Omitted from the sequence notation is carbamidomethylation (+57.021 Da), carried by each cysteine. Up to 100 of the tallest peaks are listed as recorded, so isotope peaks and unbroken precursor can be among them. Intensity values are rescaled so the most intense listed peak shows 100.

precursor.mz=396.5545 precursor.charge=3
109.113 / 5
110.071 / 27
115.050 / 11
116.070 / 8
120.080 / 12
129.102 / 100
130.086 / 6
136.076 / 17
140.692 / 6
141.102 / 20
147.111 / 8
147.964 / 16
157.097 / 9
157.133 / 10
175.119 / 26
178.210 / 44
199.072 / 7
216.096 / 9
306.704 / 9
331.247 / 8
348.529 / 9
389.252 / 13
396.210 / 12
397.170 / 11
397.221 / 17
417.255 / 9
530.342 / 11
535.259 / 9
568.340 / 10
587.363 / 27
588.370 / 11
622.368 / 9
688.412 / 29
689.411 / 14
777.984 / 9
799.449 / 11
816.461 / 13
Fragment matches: 175.119 -> y1 +R | 417.255 -> y2 +K(gg) | 530.342 -> y3 +L | 587.363 -> y4 +G | 688.412 -> y5 +T | 157.097 -> b2 +GV | 799.449 -> y6-NH3 | 129.102 -> a2 | 216.096 -> int(TN) | 588.370 -> y4 isotope | 689.411 -> y5 isotope
Peptide: GVTNQTGLK(gg)R (near certain, 99%)
Mods: a diglycine remnant of ubiquitin on K9
Calculated mass: 1186.6418 Da
Precursor neutral mass: 1186.642 Da
Order taken from the database: G1-V2, T3-Q5

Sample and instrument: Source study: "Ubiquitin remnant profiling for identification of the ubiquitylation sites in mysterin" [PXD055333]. Species of origin: Homo sapiens. Cleaved with trypsin. Precursors were fragmented using HCD; instrument: Orbitrap Fusion Lumos.